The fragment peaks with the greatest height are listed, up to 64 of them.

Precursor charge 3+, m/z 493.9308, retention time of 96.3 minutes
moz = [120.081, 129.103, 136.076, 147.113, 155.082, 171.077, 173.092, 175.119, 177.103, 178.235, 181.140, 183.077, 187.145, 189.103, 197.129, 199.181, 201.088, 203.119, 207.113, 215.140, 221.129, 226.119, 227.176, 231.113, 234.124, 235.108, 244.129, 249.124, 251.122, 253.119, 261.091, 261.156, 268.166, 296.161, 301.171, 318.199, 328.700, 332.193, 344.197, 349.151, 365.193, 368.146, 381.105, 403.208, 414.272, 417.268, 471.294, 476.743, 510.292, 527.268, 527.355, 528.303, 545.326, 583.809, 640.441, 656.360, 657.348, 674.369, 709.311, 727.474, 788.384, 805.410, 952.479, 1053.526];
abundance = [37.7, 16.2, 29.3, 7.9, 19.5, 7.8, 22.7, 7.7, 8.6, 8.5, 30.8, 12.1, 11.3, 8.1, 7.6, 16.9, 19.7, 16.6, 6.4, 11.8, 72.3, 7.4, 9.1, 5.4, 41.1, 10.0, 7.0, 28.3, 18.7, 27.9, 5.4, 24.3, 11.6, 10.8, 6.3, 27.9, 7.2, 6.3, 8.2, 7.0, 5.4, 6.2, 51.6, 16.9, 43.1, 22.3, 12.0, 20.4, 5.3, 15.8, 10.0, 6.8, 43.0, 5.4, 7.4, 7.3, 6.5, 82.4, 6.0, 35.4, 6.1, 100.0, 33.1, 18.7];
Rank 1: EALLTFMEQVHR(+6.02)
Confidence in the match: 0.99
PTMs: a heavy SILAC label on R12
Theoretical neutral mass: 1478.7647 Da
Mass error: +4.0 ppm
Backbone bonds with an ion: 10 of 11
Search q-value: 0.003
From protein: Adipocyte enhancer-binding protein 1 (AEBP1, Q8IUX7)
Species: Homo sapiens
Residues whose order the peaks leave open: E1-A2
Assigned peaks:
805.410: y6+
674.369: y5+
221.129: int(TF-CO)
545.326: y4+
120.081: Imm-F
952.479: y7+
181.140: y1+
249.124: int(TF)
318.199: y2+
173.092: a2+
417.268: y3+
476.743: y7++
201.088: b2+
1053.526: y8+
199.181: int(LL-CO)
403.208: y6++
527.268: y8++
183.077: b2-H2O+
215.140: int(LT)
187.145: int(LT-CO)
296.161: b3-H2O+
227.176: int(LL)
197.129: int(LT-H2O)
656.360: y5-H2O+
528.303: b5+
301.171: y2-NH3+
788.384: y6-NH3+
583.809: y9++
365.193: int(QVH)
231.113: int(TF-H2O)
261.091: int(ME)
510.292: b5-H2O+

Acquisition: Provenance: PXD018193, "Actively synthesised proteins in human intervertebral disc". The specimen is from Homo sapiens. Recorded for this sample: material: annulus fibrosus; clinical group: adolescent idiopathic scoliosis (young, non-degenerated); treatment: ex vivo explant culture with heavy arginine and lysine in hypoxia (1% oxygen); time: 7 days; medium: arginine- and lysine-free alpha-MEM with 10% dialysed FBS, Arg6 and Lys4. Cleaved with trypsin. The measurements used Orbitrap Fusion Lumos as the mass spectrometer and HCD for fragmentation.